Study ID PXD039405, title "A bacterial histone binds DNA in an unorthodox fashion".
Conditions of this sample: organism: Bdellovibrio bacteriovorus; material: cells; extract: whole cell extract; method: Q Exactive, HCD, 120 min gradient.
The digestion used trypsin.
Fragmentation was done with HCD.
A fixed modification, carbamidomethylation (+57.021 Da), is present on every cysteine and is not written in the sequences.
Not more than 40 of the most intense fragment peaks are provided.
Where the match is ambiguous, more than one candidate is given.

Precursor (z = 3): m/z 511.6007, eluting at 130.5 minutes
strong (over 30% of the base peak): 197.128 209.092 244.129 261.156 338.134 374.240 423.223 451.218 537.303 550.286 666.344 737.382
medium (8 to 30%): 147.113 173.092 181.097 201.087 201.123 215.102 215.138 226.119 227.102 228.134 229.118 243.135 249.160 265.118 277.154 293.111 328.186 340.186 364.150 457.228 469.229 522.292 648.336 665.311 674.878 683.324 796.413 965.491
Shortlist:
1. EPEIVDLAEYLNK (99%)
PTMs: none; Molecular formula: C69H109N15O24; Mass error: +2.1 ppm; Matched intensity: 84%; Cleavages seen: 10 of 12; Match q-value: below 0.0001; Protein match: UDP-N-acetylglucosamine 1-carboxyvinyltransferase (murA, Q6MRK7); Position in protein: 185-197; Taxon: Bdellovibrio bacteriovorus; Observed mass: 1531.780 Da; Residues the ladder does not order: E1-P2, E3-I4
What each peak is: 147.113 -> y1, 173.092 -> int. AE-CO, 201.087 -> int. AE, 201.123 -> int. DL-CO, 209.092 -> b2-H2O, 215.102 -> int. VD, 215.138 -> int. EI-CO, 227.102 -> b2, 228.134 -> int. LN, 229.118 -> int. DL, 243.135 -> int. EI, 244.129 -> y2-NH3, 249.160 -> int. YL-CO, 261.156 -> y2, 265.118 -> int. EY-CO, 277.154 -> int. YL, 293.111 -> int. EY, 328.186 -> int. IVD, 338.134 -> b3-H2O, 340.186 -> int. PEI, 364.150 -> int. AEY, 374.240 -> y3, 451.218 -> b4-H2O, 457.228 -> int. EIVD, 469.229 -> b4, 537.303 -> y4, 550.286 -> b5-H2O, 648.336 -> y5-H2O, 665.311 -> b6-H2O, 666.344 -> y5, 683.324 -> b6, 737.382 -> y6, 796.413 -> b7, 965.491 -> y8